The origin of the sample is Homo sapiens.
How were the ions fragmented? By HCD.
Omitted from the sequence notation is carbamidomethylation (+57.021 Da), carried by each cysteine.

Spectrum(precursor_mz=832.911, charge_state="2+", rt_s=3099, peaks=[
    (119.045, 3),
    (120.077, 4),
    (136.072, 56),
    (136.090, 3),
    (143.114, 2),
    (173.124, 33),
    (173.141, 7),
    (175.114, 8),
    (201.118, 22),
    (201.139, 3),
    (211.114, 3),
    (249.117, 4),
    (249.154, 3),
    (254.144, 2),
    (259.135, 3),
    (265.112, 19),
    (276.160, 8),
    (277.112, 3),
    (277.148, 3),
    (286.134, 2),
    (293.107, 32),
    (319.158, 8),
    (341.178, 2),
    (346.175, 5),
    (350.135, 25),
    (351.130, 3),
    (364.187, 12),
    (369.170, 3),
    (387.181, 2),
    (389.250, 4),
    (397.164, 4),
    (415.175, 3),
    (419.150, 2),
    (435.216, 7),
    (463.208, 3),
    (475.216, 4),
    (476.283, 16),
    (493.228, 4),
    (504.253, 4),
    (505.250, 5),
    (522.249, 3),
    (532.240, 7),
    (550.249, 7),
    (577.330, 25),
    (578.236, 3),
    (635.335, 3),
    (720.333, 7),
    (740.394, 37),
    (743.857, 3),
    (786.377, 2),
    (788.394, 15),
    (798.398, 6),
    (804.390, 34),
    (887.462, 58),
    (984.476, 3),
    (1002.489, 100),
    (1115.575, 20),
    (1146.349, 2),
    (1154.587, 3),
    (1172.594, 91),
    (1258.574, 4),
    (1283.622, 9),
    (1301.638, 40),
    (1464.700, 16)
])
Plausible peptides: {"SLYEGIDFYTSITR": 0.99}
Mods: none
Monoisotopic mass: 1663.8094 Da
Precursor neutral mass: 1663.807 Da
Peak assignments: b3-H2O 346.18 | internal-YEG 350.14 | b3 364.19 | y3 389.25 | b4-H2O 475.22 | y4 476.28 | b4 493.23 | b5-H2O 532.24 | b5 550.25 | y5 577.33 | y6 740.39 | y7 887.46 | y8-H2O 984.48 | y8 1002.49 | y9 1115.58 | y10-H2O 1154.59 | y10 1172.59 | y11-H2O 1283.62 | y11 1301.64 | y12 1464.70